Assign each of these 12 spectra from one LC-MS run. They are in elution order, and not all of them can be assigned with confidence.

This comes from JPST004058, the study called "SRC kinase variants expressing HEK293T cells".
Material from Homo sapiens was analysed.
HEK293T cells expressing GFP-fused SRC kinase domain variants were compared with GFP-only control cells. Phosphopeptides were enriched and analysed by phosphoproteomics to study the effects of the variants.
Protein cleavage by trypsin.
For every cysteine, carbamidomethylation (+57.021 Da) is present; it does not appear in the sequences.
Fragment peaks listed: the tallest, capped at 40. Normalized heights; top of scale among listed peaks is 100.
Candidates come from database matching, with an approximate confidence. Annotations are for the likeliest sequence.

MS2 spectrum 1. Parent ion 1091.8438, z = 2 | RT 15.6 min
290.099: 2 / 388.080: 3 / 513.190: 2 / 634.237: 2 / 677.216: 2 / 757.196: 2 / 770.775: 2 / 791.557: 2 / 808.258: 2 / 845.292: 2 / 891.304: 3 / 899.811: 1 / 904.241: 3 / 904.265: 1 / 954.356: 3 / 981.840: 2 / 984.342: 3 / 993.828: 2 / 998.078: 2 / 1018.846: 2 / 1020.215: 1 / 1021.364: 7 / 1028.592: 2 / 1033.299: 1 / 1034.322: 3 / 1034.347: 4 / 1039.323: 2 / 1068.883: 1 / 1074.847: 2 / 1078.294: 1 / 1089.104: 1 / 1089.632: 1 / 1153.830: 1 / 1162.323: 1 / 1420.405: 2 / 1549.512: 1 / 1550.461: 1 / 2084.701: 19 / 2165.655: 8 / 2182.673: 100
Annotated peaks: y3 at 388.080, y7 at 904.241, y8 at 1033.299, y9 at 1162.323, y11 at 1420.405, b8 at 1021.364, b16(2+) at 1039.323, y3-H3PO4 at 290.099, y6-H3PO4 at 677.216, y6-H2O at 757.196, parent at 2182.673
Assignment: S[+79.9663]HVTEEEEEEEEEES[+79.9663]DS
Confidence: 50%
Lower-ranked matches: SHVT[+79.9663]EEEEEEEEEES[+79.9663]DS (15%); S[+79.9663]HVTEEEEEEEEEESDS[+79.9663] (15%); SHVT[+79.9663]EEEEEEEEEESDS[+79.9663] (5%)

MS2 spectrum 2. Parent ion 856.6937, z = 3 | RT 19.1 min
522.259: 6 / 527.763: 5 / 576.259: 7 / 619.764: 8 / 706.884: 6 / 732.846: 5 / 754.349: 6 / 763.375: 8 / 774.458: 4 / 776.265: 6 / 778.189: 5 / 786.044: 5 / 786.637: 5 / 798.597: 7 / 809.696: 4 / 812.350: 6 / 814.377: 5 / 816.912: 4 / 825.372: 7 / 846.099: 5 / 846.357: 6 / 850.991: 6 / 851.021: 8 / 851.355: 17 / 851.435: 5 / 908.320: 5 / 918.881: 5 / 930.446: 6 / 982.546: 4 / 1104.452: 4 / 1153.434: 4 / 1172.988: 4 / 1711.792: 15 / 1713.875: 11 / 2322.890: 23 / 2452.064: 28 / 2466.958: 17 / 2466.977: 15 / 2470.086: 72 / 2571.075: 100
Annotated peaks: b10(2+) at 576.259, b11(2+) at 619.764, b19(2+) at 1104.452, b20 at 2322.890, y8-H3PO4 at 930.446, b15-H3PO4(2+) at 812.350, b20-NH3(2+) at 1153.434, parent-NH3(3+) at 851.021, parent-NH3(3+) isotope at 851.355
Assignment: KPDGVKES[+79.9663]TESSNTT[+79.9663]IEDEDVK
Confidence: 25%
Lower-ranked matches: KPDGVKESTES[+79.9663]SNTT[+79.9663]IEDEDVK (10%); KPDGVKEST[+79.9663]ESSNTT[+79.9663]IEDEDVK (10%); KPDGVKES[+79.9663]TESSNT[+79.9663]TIEDEDVK (5%)

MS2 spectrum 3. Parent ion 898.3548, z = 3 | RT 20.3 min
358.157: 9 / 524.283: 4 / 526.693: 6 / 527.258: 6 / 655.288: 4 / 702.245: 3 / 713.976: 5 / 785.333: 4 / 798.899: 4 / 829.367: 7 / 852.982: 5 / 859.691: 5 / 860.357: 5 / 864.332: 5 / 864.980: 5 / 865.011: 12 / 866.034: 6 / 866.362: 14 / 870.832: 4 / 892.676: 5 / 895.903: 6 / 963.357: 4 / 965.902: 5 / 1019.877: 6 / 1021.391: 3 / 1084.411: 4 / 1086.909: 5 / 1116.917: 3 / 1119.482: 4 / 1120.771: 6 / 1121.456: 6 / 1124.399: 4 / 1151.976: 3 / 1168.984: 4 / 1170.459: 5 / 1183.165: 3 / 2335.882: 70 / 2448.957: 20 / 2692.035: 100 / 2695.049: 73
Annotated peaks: y18(2+) at 1019.877, y19(2+) at 1084.411, y21 at 2335.882, y22 at 2448.957, b3 at 358.157, b6 at 655.288, y10-H3PO4(2+) at 526.693, parent-NH3(3+) at 892.676
Assignment: EDLPAENGETKTEES[+79.9663]PAS[+79.9663]DEAGEK
Confidence: 55%
Lower-ranked matches: n/a

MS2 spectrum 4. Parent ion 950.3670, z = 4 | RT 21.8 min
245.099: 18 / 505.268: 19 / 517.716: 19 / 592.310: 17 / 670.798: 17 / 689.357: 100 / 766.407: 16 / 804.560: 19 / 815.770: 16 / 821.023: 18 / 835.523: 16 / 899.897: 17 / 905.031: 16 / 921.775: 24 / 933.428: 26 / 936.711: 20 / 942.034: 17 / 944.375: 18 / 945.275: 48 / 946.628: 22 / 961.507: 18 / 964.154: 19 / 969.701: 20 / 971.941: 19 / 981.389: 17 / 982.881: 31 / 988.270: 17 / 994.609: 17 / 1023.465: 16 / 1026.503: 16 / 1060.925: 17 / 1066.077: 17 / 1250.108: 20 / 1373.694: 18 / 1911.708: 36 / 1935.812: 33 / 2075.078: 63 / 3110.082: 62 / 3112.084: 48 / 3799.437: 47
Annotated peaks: y5 at 505.268, y6 at 592.310, y7 at 689.357, y9 at 933.428, b25 at 3110.082
Assignment: S[+79.9663]VSDPVEDKKEQES[+79.9663]DEEEEEEEEDEPSGATTR
Confidence: 20%
Lower-ranked matches: S[+79.9663]VS[+79.9663]DPVEDKKEQESDEEEEEEEEDEPSGATTR (20%); SVS[+79.9663]DPVEDKKEQES[+79.9663]DEEEEEEEEDEPSGATTR (15%)

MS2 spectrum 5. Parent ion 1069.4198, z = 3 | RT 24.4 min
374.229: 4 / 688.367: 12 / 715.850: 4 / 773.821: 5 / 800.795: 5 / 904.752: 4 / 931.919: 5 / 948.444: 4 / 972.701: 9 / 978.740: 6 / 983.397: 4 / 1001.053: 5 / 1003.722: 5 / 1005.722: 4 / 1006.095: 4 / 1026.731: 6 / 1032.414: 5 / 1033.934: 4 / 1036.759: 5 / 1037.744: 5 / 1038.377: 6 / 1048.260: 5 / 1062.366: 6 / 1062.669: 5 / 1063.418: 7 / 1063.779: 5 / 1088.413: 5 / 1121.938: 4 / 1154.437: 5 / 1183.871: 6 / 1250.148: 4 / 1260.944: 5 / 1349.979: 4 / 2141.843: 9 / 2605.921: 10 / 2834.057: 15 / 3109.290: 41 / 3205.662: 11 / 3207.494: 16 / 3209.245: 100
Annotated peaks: none made
Assignment: none found

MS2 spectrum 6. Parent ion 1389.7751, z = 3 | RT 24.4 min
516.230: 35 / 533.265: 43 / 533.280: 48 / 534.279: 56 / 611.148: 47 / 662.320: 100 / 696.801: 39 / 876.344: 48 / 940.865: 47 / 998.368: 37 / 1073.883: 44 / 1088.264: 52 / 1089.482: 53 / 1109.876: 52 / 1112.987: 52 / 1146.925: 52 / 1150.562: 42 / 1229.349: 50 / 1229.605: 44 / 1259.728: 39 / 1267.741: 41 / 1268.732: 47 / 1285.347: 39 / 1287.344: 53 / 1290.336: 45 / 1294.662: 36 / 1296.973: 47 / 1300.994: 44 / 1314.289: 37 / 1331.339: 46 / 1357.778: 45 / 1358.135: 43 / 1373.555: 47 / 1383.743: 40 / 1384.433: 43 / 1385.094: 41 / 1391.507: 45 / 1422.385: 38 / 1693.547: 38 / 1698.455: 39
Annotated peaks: y5 at 533.280, y6 at 662.320, y12(2+) at 696.801, y15(2+) at 876.344, y16(2+) at 940.865, y17(2+) at 998.368, parent-H2O(3+) at 1383.743
Assignment: EDS[+79.9663]DEEEDDDS[+79.9663]EEDEEDDEDEDEDEDEIEPAAM[+15.9949]K
Confidence: 60%
Lower-ranked matches: n/a

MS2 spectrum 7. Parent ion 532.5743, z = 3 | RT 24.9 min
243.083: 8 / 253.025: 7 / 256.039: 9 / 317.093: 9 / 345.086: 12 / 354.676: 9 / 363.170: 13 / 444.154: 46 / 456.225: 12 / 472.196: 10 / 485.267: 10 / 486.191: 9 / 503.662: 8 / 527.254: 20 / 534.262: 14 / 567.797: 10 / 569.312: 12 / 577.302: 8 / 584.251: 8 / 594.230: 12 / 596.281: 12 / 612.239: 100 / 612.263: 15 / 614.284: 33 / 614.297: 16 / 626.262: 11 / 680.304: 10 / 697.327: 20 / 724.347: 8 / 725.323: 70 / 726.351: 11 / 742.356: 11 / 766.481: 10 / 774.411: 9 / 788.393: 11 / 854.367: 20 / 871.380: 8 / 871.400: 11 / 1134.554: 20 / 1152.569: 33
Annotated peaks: y4 at 456.225, y5 at 527.254, y6 at 614.284, y7 at 742.356, y8 at 871.400, y11 at 1152.569, b2 at 345.086, b3 at 444.154, b5 at 612.239, b6 at 725.323, b7 at 854.367, y6-H2O at 596.281, y7-H2O at 724.347, y7-NH3(2+) at 363.170, y11-H2O at 1134.554, b5-H2O at 594.230, a2 at 317.093, a5 at 584.251
Assignment: TY[+79.9663]VPALEQSADGHK
Confidence: 99%
Lower-ranked matches: n/a

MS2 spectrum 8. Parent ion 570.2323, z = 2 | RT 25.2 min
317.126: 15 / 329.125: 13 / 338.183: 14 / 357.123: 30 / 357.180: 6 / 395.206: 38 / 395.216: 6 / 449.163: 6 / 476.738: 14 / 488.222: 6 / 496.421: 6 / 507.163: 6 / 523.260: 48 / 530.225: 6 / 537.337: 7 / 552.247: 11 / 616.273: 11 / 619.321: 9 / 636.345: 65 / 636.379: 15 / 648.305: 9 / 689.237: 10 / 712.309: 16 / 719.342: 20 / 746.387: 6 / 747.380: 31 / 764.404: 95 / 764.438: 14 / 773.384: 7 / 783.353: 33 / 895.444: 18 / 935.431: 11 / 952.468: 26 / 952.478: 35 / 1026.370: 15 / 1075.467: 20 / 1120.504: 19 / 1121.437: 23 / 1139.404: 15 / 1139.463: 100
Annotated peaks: y5 at 712.309, y6 at 783.353, y7 at 1026.370, b2 at 357.123, b5 at 689.237, a2 at 329.125, parent at 1139.463
Assignment: LY[+79.9663]ANM[+15.9949]FER
Confidence: 90%
Lower-ranked matches: n/a
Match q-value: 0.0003

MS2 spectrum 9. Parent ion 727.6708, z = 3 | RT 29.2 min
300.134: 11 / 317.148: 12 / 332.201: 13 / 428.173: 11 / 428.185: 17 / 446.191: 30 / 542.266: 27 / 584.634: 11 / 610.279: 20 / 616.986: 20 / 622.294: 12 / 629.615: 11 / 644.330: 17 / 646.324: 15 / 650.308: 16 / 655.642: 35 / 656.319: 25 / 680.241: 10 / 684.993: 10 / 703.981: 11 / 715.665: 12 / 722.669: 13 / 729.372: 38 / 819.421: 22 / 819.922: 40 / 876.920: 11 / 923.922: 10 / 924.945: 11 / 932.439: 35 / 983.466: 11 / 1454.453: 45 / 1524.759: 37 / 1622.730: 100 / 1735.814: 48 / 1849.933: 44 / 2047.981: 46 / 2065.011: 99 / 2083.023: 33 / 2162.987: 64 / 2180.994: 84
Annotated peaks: y6 at 644.330, y15 at 1622.730, y16 at 1735.814, y17(2+) at 932.439, y18(3+) at 655.642, b4 at 446.191, y15-H3PO4 at 1524.759, y17-NH3(2+) at 923.922, b4-H2O at 428.173, b17-H3PO4(2+) at 876.920, parent at 2180.994, int. STQ at 317.148
Assignment: ESTQLSPADLT[+79.9663]EGKPTDPSK
Confidence: 55%
Lower-ranked matches: ESTQLS[+79.9663]PADLTEGKPTDPSK (30%)

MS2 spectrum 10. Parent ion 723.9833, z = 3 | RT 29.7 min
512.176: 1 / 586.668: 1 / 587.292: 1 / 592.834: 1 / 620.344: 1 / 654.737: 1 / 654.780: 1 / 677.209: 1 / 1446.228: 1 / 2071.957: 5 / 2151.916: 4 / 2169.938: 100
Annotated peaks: y5 at 620.344, b4 at 512.176, b11(2+) at 654.737, parent at 2169.938
Assignment: KTS[+79.9663]DANETEDHLESLICK
Confidence: 35%
Lower-ranked matches: KT[+79.9663]SDANETEDHLESLICK (25%)

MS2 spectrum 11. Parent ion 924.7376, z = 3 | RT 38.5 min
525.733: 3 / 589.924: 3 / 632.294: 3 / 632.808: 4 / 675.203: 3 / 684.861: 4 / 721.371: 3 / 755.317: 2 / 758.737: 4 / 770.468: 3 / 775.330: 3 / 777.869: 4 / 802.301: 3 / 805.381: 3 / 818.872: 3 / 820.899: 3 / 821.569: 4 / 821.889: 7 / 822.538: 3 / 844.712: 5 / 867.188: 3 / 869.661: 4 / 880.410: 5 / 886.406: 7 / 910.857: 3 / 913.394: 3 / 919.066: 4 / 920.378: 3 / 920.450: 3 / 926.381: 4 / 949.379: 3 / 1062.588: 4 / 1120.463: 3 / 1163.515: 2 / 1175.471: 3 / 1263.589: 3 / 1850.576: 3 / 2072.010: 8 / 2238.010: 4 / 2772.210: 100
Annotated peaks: y11 at 1263.589, y11(2+) at 632.294, y19 at 2238.010, b13(2+) at 755.317, parent-NH3(3+) at 919.066, parent at 2772.210
Assignment: ENGFSS[+79.9663]PPQIKDEPEDDGYFVPPK
Confidence: 50%
Lower-ranked matches: ENGFS[+79.9663]SPPQIKDEPEDDGYFVPPK (10%)

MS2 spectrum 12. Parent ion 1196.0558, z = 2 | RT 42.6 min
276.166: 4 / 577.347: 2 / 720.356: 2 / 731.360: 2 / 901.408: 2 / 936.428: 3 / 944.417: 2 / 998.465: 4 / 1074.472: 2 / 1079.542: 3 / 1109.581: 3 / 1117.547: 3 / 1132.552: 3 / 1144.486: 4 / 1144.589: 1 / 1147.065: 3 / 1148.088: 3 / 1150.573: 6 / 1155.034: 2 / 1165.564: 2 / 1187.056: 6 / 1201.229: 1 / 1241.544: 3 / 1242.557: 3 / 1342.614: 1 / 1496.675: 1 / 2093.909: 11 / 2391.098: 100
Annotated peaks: y2 at 276.166, y7 at 944.417, y9 at 1144.486, y10 at 1241.544, y11 at 1342.614, y18 at 2093.909, b7 at 720.356, b9 at 936.428, b11 at 1150.573, y18-H3PO4(2+) at 998.465, b11-H2O at 1132.552, parent-H3PO4(2+) at 1147.065, parent-H2O(2+) at 1187.056, parent at 2391.098, y10 isotope at 1242.557
Assignment: AILGSYDSELTPAEYS[+79.9663]PQLTR
Confidence: 50%
Lower-ranked matches: AILGSYDSELTPAEY[+79.9663]SPQLTR (40%)